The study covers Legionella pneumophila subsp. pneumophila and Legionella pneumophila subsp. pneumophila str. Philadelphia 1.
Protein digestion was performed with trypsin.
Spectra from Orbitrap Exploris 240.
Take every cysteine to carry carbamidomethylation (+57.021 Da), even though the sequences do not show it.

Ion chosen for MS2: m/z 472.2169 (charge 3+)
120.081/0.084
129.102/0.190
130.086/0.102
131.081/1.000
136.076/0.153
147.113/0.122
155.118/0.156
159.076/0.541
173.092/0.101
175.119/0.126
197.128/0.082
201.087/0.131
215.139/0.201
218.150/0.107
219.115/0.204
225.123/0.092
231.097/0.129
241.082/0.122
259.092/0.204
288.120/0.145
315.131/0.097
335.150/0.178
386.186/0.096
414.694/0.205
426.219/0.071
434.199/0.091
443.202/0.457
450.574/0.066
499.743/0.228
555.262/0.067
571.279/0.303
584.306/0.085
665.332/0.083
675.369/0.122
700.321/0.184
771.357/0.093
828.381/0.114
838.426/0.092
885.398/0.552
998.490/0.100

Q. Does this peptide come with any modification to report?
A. No, none to report.

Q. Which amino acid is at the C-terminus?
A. That is arginine (R).

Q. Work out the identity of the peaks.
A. 175.119 is y1, 335.150 is y2, 571.279 is y4, 700.321 is y5, 771.357 is y6, 386.186 is y6²⁺, 828.381 is y7, 414.694 is y7²⁺, 885.398 is y8, 443.202 is y8²⁺, 998.490 is y9, 499.743 is y9²⁺, 159.076 is b2, 288.120 is b3, 434.199 is y8-H2O²⁺, 555.262 is y10-H2O²⁺, 131.081 is a2, 173.092 is internal AE-CO, 201.087 is internal AE, 231.097 is internal EE-CO, 241.082 is internal EE-H2O, 259.092 is internal EE, 315.131 is internal GGAE

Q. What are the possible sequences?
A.
1) SAEELGGAEVHCR (99%)

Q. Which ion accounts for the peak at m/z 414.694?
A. Identity of m/z 414.694: y7²⁺ - the last 7 residues (GAEVHCR), charge 2+.